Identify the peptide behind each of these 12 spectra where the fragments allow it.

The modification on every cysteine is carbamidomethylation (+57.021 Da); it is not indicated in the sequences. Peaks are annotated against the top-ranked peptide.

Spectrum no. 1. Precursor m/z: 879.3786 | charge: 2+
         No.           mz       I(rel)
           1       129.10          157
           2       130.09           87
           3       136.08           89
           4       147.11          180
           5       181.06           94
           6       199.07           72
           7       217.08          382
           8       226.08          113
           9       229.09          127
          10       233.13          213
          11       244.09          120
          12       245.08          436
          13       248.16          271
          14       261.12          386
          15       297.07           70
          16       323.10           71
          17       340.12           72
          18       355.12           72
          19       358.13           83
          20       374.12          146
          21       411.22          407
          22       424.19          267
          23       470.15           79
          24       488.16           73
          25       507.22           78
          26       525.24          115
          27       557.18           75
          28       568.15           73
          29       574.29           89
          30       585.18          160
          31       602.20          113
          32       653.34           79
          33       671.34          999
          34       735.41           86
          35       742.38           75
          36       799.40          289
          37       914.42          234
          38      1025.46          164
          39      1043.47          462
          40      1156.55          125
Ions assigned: 147.11 is y1 +K, 248.16 is y2 +T, 411.22 is y3 +Y, 574.29 is y4 +Y, 671.34 is y5 +P, 742.38 is y6 +A, 799.40 is y7 +G, 914.42 is y8 +D, 1043.47 is y9 +E, 1156.55 is y10 +I, 245.08 is b2 +DE, 374.12 is b3 +E, 488.16 is b4 +N, 602.20 is b5 +N, 129.10 is y1-H2O, 130.09 is y1-NH3, 1025.46 is y9-H2O, 470.15 is b4-H2O, 585.18 is b5-NH3, 217.08 is a2, 226.08 is EN-H2O internal, 229.09 is NN internal, 233.13 is PY-CO internal, 244.09 is EN internal, 261.12 is PY internal, 340.12 is ENN-H2O internal, 358.13 is ENN internal, 424.19 is PYY internal, 525.24 is PYYT internal, 136.08 is Imm-Y
Candidates:
  DEENNIEDGAPYYTK (confidence 99%)
PTMs: none; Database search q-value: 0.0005; Residues whose order the peaks leave open: D1-E2

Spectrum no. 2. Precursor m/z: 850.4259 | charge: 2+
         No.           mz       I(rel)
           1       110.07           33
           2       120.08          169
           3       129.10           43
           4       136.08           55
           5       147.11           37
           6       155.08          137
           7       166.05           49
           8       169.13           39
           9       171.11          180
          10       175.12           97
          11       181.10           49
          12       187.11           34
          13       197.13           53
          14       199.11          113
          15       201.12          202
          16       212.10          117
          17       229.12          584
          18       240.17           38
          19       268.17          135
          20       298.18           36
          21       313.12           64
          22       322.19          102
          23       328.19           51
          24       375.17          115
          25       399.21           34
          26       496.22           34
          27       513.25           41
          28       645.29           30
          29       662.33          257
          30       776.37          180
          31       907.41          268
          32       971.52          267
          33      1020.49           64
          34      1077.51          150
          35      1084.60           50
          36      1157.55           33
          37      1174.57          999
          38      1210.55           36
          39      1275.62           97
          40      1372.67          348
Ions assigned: 175.12 is y1 +R, 322.19 is y2 +F, 662.33 is y5 +PNE, 776.37 is y6 +N, 907.41 is y7 +M, 1020.49 is y8 +I, 1077.51 is y9 +G, 1174.57 is y10 +P, 1275.62 is y11 +T, 1372.67 is y12 +P, 229.12 is b2 +VE, 328.19 is b3 +V, 645.29 is y5-NH3, 1157.55 is y10-NH3, 201.12 is a2, 155.08 is PG internal, 169.13 is VP-CO internal, 171.11 is GI internal, 181.10 is PT-H2O internal, 197.13 is VP internal, 199.11 is PT internal, 212.10 is NP internal, 268.17 is PGI internal, 298.18 is VPT internal, 399.21 is PGIM internal, 513.25 is PGIMN internal, 120.08 is Imm-F
Candidates:
  VEVPTPGIMNPNEFR (confidence 99%)
PTMs: none; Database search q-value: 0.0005; Residues whose order the peaks leave open: V1-E2, P11-E13

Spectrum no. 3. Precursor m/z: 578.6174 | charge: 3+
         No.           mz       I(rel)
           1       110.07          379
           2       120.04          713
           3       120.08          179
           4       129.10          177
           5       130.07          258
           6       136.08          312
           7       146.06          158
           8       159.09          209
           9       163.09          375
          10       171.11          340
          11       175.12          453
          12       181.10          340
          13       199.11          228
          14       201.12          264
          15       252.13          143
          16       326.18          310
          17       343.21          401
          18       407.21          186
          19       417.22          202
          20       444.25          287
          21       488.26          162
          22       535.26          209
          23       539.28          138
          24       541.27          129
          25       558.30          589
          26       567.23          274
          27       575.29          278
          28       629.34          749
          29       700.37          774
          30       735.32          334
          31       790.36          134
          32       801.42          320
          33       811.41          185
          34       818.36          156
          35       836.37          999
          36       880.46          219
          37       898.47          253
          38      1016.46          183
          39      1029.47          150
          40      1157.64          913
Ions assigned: 175.12 is y1 +R, 343.21 is y3 +PA, 444.25 is y4 +T, 558.30 is y5 +N, 629.34 is y6 +A, 700.37 is y7 +A, 801.42 is y8 +T, 898.47 is y9 +P, 199.11 is b2 +TP, 407.21 is b4 +AH, 535.26 is b6 +GA, 836.37 is b8 +WD, 326.18 is y3-NH3, 541.27 is y5-NH3, 880.46 is y9-H2O, 181.10 is b2-H2O, 252.13 is b3-H2O, 818.36 is b8-H2O, 1016.46 is b10-H2O, 171.11 is a2, 110.07 is Imm-H, 159.09 is Imm-W
Candidates:
  TPAHGAWDPTAANTPAR (confidence 99%)
PTMs: none; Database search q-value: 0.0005; Residues whose order the peaks leave open: T1-P2, A3-H4, G5-A6, W7-D8, P15-A16

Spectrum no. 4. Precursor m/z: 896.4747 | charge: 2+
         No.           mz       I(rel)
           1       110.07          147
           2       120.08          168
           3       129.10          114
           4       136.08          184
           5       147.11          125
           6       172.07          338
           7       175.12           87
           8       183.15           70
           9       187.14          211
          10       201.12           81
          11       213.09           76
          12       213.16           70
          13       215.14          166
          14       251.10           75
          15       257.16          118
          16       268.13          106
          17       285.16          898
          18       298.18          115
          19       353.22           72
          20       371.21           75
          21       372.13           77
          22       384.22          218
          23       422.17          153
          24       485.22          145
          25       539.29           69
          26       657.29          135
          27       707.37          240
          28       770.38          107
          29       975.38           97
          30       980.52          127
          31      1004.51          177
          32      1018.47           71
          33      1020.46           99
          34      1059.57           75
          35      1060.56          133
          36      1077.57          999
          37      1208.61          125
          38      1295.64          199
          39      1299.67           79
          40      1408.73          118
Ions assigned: 147.11 is y1 +K, 371.21 is y3 +HS, 657.29 is y6 +NGD, 770.38 is y7 +I, 980.52 is y9 +PI, 1077.57 is y10 +P, 539.29 is y10++, 1208.61 is y11 +M, 1295.64 is y12 +S, 1408.73 is y13 +L, 172.07 is b2 +NG, 285.16 is b3 +I, 384.22 is b4 +V, 129.10 is y1-H2O, 257.16 is a3, 201.12 is LS internal, 213.16 is IV internal, 110.07 is Imm-H
Candidates:
  NGIVLSMPPIINGDHSK (confidence 99%)
PTMs: none; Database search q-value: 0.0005; Residues whose order the peaks leave open: N1-G2, P9-I10, N12-D14, H15-S16

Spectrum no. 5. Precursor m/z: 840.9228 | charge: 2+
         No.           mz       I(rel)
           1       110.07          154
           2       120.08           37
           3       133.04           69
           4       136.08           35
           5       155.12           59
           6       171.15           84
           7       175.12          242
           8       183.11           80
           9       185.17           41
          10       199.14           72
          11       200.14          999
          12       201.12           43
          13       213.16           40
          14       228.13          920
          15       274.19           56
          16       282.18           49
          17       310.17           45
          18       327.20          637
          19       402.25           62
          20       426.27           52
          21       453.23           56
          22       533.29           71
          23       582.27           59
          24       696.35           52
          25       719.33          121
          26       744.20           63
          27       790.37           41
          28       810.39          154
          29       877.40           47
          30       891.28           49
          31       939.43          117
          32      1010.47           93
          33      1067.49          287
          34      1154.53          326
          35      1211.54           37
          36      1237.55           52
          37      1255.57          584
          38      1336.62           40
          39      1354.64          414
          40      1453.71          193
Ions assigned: 175.12 is y1 +R, 274.19 is y2 +V, 402.25 is y3 +Q, 533.29 is y4 +M, 696.35 is y5 +Y, 810.39 is y6 +N, 939.43 is y7 +E, 1010.47 is y8 +A, 1067.49 is y9 +G, 1154.53 is y10 +S, 1255.57 is y11 +T, 1354.64 is y12 +V, 1453.71 is y13 +V, 228.13 is b2 +NI, 327.20 is b3 +V, 426.27 is b4 +V, 1237.55 is y11-H2O, 1336.62 is y12-H2O, 310.17 is b3-NH3, 200.14 is a2, 171.15 is VV-CO internal, 183.11 is VT-H2O internal, 185.17 is IV-CO internal, 199.14 is VV internal, 201.12 is VT internal, 213.16 is IV internal, 136.08 is Imm-Y
Candidates:
  NIVVTSGAENYMQVR (confidence 99%)
PTMs: none; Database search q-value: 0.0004; Residues whose order the peaks leave open: N1-I2

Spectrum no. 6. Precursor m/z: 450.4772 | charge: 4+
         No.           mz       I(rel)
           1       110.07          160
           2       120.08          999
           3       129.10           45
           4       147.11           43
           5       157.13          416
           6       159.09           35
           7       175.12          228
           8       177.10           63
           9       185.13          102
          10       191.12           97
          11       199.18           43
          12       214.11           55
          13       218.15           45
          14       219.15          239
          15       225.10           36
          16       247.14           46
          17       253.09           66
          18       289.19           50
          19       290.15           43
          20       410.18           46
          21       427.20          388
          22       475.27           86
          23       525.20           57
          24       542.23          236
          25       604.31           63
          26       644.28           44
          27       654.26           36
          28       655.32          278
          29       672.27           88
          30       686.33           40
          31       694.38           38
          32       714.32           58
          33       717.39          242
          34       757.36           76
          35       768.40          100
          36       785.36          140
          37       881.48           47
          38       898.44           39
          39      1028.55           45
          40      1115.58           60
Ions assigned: 175.12 is y1 +R, 290.15 is y2 +D, 427.20 is y3 +H, 214.11 is y3++, 542.23 is y4 +D, 655.32 is y5 +I, 768.40 is y6 +I, 881.48 is y7 +L, 1028.55 is y8 +F, 1115.58 is y9 +S, 247.14 is b2 +VF, 410.18 is y3-NH3, 525.20 is y4-NH3, 219.15 is a2, 225.10 is HS internal, 253.09 is DH internal, 110.07 is Imm-H, 120.08 is Imm-F
Candidates:
  VFAGGDHSFLIIDHDR (confidence 99%)
PTMs: none; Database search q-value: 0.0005; Residues whose order the peaks leave open: V1-F2, A3-H7

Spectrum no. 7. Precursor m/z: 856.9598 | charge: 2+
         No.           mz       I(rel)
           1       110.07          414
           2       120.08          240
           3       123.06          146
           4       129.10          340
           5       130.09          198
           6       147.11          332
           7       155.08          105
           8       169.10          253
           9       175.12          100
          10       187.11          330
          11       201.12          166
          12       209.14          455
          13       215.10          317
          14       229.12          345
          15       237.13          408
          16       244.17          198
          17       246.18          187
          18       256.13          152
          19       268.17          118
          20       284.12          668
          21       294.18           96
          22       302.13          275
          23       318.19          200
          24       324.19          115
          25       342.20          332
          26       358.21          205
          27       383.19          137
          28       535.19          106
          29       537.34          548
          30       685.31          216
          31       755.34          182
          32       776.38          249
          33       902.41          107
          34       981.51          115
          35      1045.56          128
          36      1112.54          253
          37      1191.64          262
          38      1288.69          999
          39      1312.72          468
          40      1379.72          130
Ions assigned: 147.11 is y1 +K, 244.17 is y2 +P, 537.34 is y5 +PPV, 1045.56 is y9, 1312.72 is y12 +PAV, 215.10 is b2 +DV, 302.13 is b3 +S, 129.10 is y1-H2O, 130.09 is y1-NH3, 284.12 is b3-H2O, 383.19 is b4-H2O, 187.11 is a2, 268.17 is VPA internal, 294.18 is PPV internal, 110.07 is Imm-H
Candidates:
  DVSVPAVWNAHPPVPK (confidence 90%)
PTMs: none; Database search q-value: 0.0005; Residues whose order the peaks leave open: D1-V2, P5-V7, W8-H11, P12-V14

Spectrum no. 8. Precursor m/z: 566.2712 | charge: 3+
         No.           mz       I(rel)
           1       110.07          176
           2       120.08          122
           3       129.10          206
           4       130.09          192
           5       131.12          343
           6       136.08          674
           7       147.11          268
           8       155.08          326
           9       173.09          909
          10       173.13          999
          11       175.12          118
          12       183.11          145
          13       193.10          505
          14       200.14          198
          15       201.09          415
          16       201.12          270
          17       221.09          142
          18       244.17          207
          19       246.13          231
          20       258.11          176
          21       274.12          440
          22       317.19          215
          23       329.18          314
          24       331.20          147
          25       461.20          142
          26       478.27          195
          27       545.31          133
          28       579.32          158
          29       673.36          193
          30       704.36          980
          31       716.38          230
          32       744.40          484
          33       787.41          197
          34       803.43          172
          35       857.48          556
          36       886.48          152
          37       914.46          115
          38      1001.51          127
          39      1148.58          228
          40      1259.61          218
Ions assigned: 147.11 is y1 +K, 478.27 is y4 +SML, 579.32 is y5 +T, 716.38 is y6 +H, 787.41 is y7 +A, 886.48 is y8 +V, 1001.51 is y9 +D, 1148.58 is y10 +F, 201.09 is b2 +AE, 258.11 is b3 +G, 129.10 is y1-H2O, 130.09 is y1-NH3, 1259.61 is y11-NH3, 173.09 is a2, 110.07 is Imm-H, 120.08 is Imm-F, 136.08 is Imm-Y
Candidates:
  AEGYQFDVAHTSMLK (confidence 99%)
PTMs: none; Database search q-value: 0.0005; Residues whose order the peaks leave open: A1-E2, Y4-Q5, S12-L14

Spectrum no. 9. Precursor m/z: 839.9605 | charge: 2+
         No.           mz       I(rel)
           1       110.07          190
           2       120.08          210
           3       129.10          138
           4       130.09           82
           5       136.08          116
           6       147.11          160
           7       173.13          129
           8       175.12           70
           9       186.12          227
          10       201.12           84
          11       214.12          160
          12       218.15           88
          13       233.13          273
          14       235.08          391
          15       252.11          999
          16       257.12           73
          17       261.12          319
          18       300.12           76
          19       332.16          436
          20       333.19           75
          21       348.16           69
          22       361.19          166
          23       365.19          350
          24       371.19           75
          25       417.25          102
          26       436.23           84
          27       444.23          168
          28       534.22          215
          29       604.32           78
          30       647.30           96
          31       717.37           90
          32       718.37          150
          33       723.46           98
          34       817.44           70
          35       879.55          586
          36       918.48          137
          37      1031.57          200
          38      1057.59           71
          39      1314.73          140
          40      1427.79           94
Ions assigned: 147.11 is y1 +K, 218.15 is y2 +A, 1057.59 is y9, 1314.73 is y12 +ASV, 252.11 is b2 +NH, 365.19 is b3 +I, 436.23 is b4 +A, 129.10 is y1-H2O, 130.09 is y1-NH3, 201.12 is y2-NH3, 235.08 is b2-NH3, 348.16 is b3-NH3, 604.32 is b6-H2O, 371.19 is IEQ internal, 110.07 is Imm-H
Candidates:
  NHIASVIEQLEQVAK (confidence 90%)
PTMs: none; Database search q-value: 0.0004; Residues whose order the peaks leave open: N1-H2, S5-V6, I7-V13

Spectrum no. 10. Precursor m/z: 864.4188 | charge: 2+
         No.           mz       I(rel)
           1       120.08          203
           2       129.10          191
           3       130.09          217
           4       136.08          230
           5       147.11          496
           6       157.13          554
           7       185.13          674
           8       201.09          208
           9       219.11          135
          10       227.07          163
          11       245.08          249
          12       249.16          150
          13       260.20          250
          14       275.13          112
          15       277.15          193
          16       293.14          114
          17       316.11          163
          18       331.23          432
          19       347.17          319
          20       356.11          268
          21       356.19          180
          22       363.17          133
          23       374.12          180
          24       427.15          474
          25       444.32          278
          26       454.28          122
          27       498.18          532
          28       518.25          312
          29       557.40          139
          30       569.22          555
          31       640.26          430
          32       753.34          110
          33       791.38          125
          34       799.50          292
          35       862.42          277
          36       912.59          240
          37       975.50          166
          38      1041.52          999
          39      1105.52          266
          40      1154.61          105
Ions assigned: 1105.52 is y9, 219.11 is b2 +FA, 347.17 is b3 +Q, 1041.52 is y9-CH4SO, 1154.61 is y10-CH4SO, 120.08 is Imm-F, 136.08 is Imm-Y
Candidates:
  FAQYLPMVM(ox)EPVMR (confidence 35%)
  FAQYLPM(ox)VMEPVMR (confidence 15%)
  FAQYLPMVMEPVM(ox)R (confidence 10%)
The fragments leave the site open.

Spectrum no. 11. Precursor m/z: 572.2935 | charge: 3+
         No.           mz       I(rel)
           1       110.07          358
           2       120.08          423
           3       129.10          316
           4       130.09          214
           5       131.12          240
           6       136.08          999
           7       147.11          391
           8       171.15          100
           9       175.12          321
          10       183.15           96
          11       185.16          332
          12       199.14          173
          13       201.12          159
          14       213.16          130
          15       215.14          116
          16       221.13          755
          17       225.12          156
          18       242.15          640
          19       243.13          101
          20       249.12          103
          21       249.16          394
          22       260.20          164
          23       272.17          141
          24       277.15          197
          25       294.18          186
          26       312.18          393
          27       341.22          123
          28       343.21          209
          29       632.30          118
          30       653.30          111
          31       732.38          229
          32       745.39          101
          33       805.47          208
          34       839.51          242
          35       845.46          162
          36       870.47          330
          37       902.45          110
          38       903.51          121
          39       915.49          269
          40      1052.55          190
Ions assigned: 147.11 is y1 +K, 260.20 is y2 +I, 732.38 is y6, 845.46 is y7 +I, 249.12 is b2 +TF, 129.10 is y1-H2O, 130.09 is y1-NH3, 221.13 is a2, 110.07 is Imm-H, 120.08 is Imm-F
Candidates:
  TFLQNHEIDEDLIK (confidence 90%)
PTMs: none; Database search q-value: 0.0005; Residues whose order the peaks leave open: T1-F2, L3-E7, D9-L12

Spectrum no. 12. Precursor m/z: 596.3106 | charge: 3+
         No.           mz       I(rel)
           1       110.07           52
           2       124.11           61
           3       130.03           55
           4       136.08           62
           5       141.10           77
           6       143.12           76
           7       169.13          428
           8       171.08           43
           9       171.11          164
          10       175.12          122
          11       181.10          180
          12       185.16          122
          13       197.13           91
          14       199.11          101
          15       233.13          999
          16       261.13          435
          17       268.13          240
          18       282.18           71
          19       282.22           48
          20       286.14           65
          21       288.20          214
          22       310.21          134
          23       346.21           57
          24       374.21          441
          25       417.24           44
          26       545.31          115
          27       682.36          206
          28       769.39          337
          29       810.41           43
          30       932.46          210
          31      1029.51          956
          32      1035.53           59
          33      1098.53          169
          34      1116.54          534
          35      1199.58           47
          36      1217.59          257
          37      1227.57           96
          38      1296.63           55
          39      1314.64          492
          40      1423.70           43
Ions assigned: 175.12 is y1 +R, 288.20 is y2 +L, 417.24 is y3 +E, 545.31 is y4 +Q, 682.36 is y5 +H, 769.39 is y6 +S, 932.46 is y7 +Y, 1029.51 is y8 +P, 1116.54 is y9 +S, 1217.59 is y10 +T, 1314.64 is y11 +P, 261.13 is b2 +M(ox)I, 374.21 is b3 +I, 1098.53 is y9-H2O, 1199.58 is y10-H2O, 1296.63 is y11-H2O, 197.13 is b2-CH4SO, 310.21 is b3-CH4SO, 233.13 is a2, 346.21 is a3, 171.11 is PT-CO internal, 181.10 is PT-H2O internal, 199.11 is PT internal, 268.13 is PTS-H2O internal, 286.14 is PTS internal, 110.07 is Imm-H, 136.08 is Imm-Y
Candidates:
  M(ox)IIVPTSPYSHQELR (confidence 99%)
PTMs: oxidation on M1; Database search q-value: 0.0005; Residues whose order the peaks leave open: M1-I2

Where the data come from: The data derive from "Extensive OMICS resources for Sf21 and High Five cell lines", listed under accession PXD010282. Species listed for the study: Spodoptera frugiperda and Trichoplusia ni. Cell pellets lysed by sonication in RapiGest, reduced/alkylated, TCA precipitated, LysC/trypsin digested, HLB desalted, offline high-pH RP fractionation into 10 pooled fractions; nanoLC-MS/MS DDA HCD on Orbitrap Fusion Lumos. Peptides were generated by digestion with trypsin. Where isotope peaks gave a fragment's charge, it was converted to its singly charged m/z.